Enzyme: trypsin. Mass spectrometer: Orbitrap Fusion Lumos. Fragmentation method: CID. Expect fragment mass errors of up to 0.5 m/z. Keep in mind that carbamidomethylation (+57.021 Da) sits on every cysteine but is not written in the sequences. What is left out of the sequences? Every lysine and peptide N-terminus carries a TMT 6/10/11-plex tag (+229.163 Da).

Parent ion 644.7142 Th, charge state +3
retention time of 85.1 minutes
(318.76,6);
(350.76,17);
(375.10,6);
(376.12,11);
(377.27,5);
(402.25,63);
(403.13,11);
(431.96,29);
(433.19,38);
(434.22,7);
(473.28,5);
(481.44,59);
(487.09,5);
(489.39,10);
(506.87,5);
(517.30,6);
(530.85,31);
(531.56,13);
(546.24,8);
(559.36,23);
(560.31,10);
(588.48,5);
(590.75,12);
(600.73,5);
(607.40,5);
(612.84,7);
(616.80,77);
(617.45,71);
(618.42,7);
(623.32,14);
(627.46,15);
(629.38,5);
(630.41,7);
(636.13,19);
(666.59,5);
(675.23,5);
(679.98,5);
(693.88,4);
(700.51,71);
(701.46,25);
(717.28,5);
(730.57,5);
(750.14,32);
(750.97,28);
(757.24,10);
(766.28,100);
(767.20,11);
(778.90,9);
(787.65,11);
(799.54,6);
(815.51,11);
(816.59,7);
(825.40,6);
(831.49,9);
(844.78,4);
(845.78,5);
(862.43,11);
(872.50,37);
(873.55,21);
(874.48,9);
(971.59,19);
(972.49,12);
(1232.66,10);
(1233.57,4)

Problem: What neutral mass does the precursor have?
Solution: Subtract 1.00728 from the m/z and multiply the result by 3: 1931.121 Da.

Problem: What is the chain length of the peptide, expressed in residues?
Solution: 15 residues long.

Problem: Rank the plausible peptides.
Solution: GDPHILVVGDPGLGK, probability 0.99

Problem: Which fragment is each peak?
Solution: b4^2 318.76, y5^2 350.76, y1 376.12, b2 402.25, b2+i 403.13, b6^2 431.96, y2 433.19, y2+i 434.22, b7^2 481.44, b8^2 530.85, y3 546.24, b9^2 559.36, b10^2 616.80, b4 636.13, b12^2 693.88, y5 700.51, y5+i 701.46, b13^2 750.14, y13^2 766.28, b14^2 778.90, y6 815.51, y6+i 816.59, b6 862.43, y7 872.50, y7+i 873.55, y8 971.59, y8+i 972.49, b10 1232.66, b10+i 1233.57

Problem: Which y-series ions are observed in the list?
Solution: y1, y2, y3, y5, y6, y7, y8 and y13.

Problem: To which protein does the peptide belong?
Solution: DNA helicase MCM8 (MCM8, Q9UJA3), residues 446 to 460.

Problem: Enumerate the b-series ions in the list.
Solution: b2, b4, b6, b7, b8, b9, b10, b12, b13 and b14.

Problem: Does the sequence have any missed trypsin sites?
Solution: Missed cleavages: none.